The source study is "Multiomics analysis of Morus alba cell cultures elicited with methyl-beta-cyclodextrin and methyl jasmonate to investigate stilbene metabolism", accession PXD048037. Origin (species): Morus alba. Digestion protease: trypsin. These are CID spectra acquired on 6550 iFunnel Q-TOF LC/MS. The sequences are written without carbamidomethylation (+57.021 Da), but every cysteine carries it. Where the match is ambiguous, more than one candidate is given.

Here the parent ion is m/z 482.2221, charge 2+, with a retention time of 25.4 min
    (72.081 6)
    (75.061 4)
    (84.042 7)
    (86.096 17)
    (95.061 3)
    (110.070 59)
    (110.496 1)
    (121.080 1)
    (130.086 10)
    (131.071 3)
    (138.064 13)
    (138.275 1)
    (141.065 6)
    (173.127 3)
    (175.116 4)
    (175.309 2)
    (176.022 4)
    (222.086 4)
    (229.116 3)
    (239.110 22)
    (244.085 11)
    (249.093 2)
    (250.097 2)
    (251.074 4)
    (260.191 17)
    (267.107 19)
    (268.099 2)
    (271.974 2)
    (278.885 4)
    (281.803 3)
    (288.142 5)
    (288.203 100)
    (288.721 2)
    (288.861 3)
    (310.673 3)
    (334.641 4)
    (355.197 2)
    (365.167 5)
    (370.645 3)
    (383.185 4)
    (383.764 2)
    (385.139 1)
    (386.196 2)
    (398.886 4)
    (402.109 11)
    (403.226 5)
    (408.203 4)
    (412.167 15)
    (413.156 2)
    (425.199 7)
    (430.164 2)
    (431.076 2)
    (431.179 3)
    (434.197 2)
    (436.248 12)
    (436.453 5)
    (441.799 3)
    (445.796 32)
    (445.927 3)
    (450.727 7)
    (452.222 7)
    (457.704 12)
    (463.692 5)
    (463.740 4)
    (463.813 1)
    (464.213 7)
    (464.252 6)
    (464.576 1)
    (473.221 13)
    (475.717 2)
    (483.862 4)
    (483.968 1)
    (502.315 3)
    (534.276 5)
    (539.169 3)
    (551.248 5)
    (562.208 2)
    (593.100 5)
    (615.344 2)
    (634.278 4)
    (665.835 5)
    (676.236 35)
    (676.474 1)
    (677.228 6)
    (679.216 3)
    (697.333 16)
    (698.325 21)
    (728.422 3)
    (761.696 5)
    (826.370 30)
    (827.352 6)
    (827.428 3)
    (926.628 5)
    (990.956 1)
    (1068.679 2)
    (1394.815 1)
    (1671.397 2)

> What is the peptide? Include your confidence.
HEYMDLR, probability 99%

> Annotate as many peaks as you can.
mz,ion
288.203,y2
110.070,imm. H
676.236,b5
826.370,y6
239.110,a2
267.107,b2
86.096,imm. L/I
697.333,y5
412.167,b3-H2O
473.221,prec-H2O 2+
84.042,imm. E-H2O
534.276,y4
403.226,y3
175.116,y1
229.116,internal DL
386.196,y3-NH3
249.093,b2-H2O
430.164,b3

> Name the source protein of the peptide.
Proteasome subunit beta (L484_022430, W9QSD8, Morus notabilis), residues 215 to 221.

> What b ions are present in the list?
b2, b3 and b5.

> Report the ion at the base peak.
At m/z 288.203 the ion is y2, which denotes the last 2 residues (LR), charge 1+.